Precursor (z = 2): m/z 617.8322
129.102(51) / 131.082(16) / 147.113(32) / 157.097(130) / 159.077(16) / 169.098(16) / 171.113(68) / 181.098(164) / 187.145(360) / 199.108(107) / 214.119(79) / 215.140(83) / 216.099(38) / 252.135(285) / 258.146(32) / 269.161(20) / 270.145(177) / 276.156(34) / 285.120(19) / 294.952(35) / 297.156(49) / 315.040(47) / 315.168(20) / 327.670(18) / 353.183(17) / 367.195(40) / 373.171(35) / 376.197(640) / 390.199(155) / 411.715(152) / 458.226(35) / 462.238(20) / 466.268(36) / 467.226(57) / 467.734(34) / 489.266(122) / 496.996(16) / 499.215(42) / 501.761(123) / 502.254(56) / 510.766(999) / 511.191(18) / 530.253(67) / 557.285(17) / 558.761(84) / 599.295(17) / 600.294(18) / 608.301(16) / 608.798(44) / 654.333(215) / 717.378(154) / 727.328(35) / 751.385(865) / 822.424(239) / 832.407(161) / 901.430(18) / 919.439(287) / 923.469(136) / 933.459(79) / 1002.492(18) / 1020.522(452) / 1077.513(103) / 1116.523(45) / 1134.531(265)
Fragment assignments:
y10(2+) 510.77
y7 751.39
y7(2+) 376.20
y10 1020.52
a2 187.15
int. PTA-H2O 252.14
y8 822.42
y6 654.33
int. PTA 270.15
int. PT-H2O 181.10
y8(2+) 411.72
y9 923.47
y10-H2O(2+) 501.76
int. PT 199.11
b2 215.14
int. PT-CO 171.11
y10-NH3(2+) 502.25
y7-H2O(2+) 367.20
b5-H2O 466.27
y9(2+) 462.24
y6(2+) 327.67
y5 557.29
int. APPS 353.18
int. TG 159.08
int. TG-CO 131.08
int. AP 169.10
Peptide: TIPTAPPSHTGR
Probability: 99%
PTMs: none | Precursor mass error: +2.6 ppm | Backbone bonds with an ion: 6 of 11 | Protein match: G-protein coupled receptor family C group 5 member B (GPRC5B, Q9NZH0) | Measured neutral mass: 1233.650 Da | Order taken from the database: T1-I2, S8-R12

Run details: Sample from Homo sapiens. Peptide fragmentation: HCD.